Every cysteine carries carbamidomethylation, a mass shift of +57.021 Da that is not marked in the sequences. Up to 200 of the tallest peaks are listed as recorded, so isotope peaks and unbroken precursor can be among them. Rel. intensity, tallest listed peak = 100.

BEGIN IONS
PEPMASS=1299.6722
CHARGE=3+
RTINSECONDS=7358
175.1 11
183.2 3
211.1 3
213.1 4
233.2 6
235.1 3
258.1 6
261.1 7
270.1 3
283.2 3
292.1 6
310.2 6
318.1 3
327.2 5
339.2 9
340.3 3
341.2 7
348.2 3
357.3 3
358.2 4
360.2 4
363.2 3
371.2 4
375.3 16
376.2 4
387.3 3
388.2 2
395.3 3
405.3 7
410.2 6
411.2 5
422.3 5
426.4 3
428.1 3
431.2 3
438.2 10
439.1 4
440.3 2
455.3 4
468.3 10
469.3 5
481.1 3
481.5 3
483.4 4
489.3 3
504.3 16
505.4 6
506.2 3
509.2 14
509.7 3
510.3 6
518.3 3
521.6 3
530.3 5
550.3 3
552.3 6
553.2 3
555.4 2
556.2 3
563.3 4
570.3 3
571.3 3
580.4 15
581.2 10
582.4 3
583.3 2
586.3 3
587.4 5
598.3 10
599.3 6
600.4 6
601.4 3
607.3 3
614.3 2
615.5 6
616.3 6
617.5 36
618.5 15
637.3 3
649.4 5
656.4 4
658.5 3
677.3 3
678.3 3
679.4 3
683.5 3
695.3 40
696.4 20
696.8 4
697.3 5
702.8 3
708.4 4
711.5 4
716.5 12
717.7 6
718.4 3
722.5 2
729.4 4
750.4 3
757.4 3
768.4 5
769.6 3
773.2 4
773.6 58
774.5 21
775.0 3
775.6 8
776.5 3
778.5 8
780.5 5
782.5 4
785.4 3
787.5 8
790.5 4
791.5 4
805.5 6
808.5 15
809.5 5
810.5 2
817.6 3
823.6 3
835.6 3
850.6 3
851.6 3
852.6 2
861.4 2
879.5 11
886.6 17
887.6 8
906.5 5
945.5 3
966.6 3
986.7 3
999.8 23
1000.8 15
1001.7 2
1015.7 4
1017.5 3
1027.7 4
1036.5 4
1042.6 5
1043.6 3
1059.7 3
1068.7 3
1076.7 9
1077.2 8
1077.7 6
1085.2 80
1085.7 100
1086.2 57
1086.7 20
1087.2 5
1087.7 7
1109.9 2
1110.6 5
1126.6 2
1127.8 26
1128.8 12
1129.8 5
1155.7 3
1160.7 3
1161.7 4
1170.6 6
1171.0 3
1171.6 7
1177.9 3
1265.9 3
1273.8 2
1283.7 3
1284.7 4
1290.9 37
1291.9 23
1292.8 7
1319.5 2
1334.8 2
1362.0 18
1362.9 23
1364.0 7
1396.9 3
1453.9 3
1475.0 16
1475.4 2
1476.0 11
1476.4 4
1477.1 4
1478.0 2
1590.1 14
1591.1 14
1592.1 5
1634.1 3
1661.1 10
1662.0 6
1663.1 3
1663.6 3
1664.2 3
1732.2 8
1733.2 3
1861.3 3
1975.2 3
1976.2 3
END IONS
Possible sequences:
1) FLVSTSTSPLQEFYGAPPDQAADLAYQLLGVLESLR (99%)
Chemical formula: C178H274N42O56
Calculated mass: 3895.9884 Da
Precursor error: +1.6 ppm
Intensity explained: 37%
Bond coverage: 19 of 35
Order not fixed by the main ion series: F1-S8, P9-Q11, E12-A16, D19-Q20, S34-L35
Labelled peaks:
m/z 1085.2: y20²⁺
m/z 773.6: y7
m/z 1290.9: y11
m/z 617.5: y5
m/z 1127.8: y10
m/z 1291.9: y11 iso1
m/z 999.8: y9
m/z 774.5: y7 iso1
m/z 1362.0: y12
m/z 886.6: y8
m/z 375.3: y3
m/z 504.3: y4
m/z 1475.0: y13
m/z 1000.8: y9 iso1
m/z 618.5: y5 iso1
m/z 1590.1: y14
m/z 1591.1: y14 iso1
m/z 716.5: y6
m/z 1128.8: y10 iso1
m/z 175.1: y1
m/z 1661.1: y15
m/z 1732.2: y16
m/z 887.6: y8 iso1
m/z 805.5: b8-H2O
m/z 1662.0: y15 iso1
m/z 717.7: y6 iso1
m/z 505.4: y4 iso1
m/z 376.2: y3 iso1
m/z 1015.7: b10-H2O
m/z 1161.7: b11
m/z 1733.2: y16 iso1
m/z 823.6: b8
m/z 1976.2: y18 iso1
m/z 1975.2: y18

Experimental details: The digest was prepared with trypsin. Fragmented using HCD. Fragment tolerance: 0.5 m/z.